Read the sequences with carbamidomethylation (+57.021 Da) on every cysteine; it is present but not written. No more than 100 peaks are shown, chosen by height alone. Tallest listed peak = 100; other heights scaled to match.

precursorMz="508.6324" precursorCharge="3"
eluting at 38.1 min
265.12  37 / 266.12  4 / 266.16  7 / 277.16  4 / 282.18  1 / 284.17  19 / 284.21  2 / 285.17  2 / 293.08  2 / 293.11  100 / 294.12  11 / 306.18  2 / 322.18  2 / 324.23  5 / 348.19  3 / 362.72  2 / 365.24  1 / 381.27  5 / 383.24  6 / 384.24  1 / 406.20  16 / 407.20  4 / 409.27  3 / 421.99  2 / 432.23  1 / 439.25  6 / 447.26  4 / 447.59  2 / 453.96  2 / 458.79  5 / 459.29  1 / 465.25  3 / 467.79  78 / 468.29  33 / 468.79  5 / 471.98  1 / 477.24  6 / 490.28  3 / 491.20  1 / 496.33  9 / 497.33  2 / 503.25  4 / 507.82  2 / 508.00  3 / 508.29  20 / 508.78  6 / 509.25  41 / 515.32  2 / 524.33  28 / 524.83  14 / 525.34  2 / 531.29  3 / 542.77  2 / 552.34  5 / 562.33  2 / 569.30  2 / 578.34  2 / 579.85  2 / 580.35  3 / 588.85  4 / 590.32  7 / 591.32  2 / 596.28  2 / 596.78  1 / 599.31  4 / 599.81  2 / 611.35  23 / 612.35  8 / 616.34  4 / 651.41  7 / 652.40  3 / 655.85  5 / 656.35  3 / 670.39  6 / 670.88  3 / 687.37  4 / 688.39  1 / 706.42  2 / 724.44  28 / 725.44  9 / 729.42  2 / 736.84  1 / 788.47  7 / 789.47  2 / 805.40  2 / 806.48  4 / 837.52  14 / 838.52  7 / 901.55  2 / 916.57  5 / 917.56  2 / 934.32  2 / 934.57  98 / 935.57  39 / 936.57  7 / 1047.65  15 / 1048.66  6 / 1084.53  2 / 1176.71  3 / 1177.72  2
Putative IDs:
  ALYELPLLDLVHK [very strong, 99%]
Elemental formula: C73H118N16O19 | Precursor error: -0.4 ppm | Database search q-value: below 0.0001 | Protein match: Biotin synthase (bioB, Q1DCV9) | Position in protein: 40-52 | Organism: Myxococcus xanthus | Precursor neutral mass: 1522.875 Da | Order not shown by the fragments: A1-L2, H12-K13
Fragment ions: 265.12 = internal-YE-CO | 266.12 = internal-YE-CO isotope | 266.16 = y2-H2O | 277.16 = internal-LY | 284.17 = y2 | 285.17 = y2 isotope | 293.11 = internal-YE | 294.12 = internal-YE isotope | 306.18 = y5 2+ | 324.23 = internal-LPL | 348.19 = b3 | 362.72 = y6 2+ | 383.24 = y3 | 384.24 = y3 isotope | 406.20 = internal-LYE | 407.20 = internal-LYE isotope | 439.25 = internal-PLLD | 447.26 = y11 3+ | 447.59 = y11 3+ isotope | 458.79 = y8-H2O 2+ | 459.29 = y8-H2O 2+ isotope | 465.25 = internal-DLVH | 467.79 = y8 2+ | 468.29 = y8 2+ isotope | 468.79 = y8 2+ 2nd isotope | 477.24 = b4 | 496.33 = y4 | 497.33 = y4 isotope | 503.25 = internal-YELP | 515.32 = y9-H2O 2+ | 524.33 = y9 2+ | 524.83 = y9 2+ isotope | 525.34 = y9 2+ 2nd isotope | 552.34 = internal-PLLDL | 562.33 = a5 | 579.85 = y10-H2O 2+ | 580.35 = y10-H2O 2+ isotope | 588.85 = y10 2+ | 590.32 = b5 | 591.32 = b5 isotope | 611.35 = y5 | 612.35 = y5 isotope | 651.41 = internal-PLLDLV | 670.39 = y11 2+ | 670.88 = y11 2+ isotope | 687.37 = b6 | 724.44 = y6 | 725.44 = y6 isotope | 837.52 = y7 | 838.52 = y7 isotope | 916.57 = y8-H2O | 934.57 = y8 | 935.57 = y8 isotope | 936.57 = y8 2nd isotope | 1047.65 = y9 | 1048.66 = y9 isotope | 1176.71 = y10 | 1177.72 = y10 isotope

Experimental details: The origin of the sample is Myxococcus xanthus DK 1622. The sample: strain: DK1622 background; material: cells. enzyme=trypsin. These are HCD spectra acquired on Orbitrap Exploris 480.